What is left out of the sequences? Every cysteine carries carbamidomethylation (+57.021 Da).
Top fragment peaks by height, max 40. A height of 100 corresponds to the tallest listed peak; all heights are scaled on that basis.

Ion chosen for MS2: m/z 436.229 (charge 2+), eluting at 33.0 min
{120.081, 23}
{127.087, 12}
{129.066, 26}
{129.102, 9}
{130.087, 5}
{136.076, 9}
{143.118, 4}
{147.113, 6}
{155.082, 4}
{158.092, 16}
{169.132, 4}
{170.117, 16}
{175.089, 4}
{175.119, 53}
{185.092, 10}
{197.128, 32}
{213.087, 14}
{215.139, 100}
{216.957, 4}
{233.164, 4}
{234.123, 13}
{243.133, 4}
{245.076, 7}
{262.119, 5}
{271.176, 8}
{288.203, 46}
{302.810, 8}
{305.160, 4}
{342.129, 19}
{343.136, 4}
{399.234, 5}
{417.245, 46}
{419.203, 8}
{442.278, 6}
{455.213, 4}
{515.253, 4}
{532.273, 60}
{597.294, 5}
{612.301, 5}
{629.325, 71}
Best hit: EIPDELR (99%)
PTMs: none
Formula: C37H62N10O14
Calculated mass: 870.4447 Da
Share of listed intensity explained: 68%
Bonds covered: 5 of 6
Protein's organism: Proteus mirabilis
Precursor neutral mass: 870.443 Da
Order taken from the database: E1-I2
Peak assignments: 158.09: y1-NH3 | 175.12: y1 | 185.09: int(PD-CO) | 213.09: int(PD) | 215.14: a2 | 243.13: b2 | 245.08: int(DE) | 271.18: y2-NH3 | 288.20: y2 | 342.13: int(PDE) | 399.23: y3-H2O | 417.25: y3 | 455.21: b4 | 532.27: y4 | 612.30: y5-NH3 | 629.33: y5

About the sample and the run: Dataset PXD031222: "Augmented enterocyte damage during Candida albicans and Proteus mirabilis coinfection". Species in the dataset: Candida albicans and Proteus mirabilis HI4320. Sample details: strain: HI4320; medium: KBM cell culture medium; treatment: none (unconditioned medium); time: 5 h. Digestion: trypsin. The mass spectrometer used for acquisition was Q Exactive HF.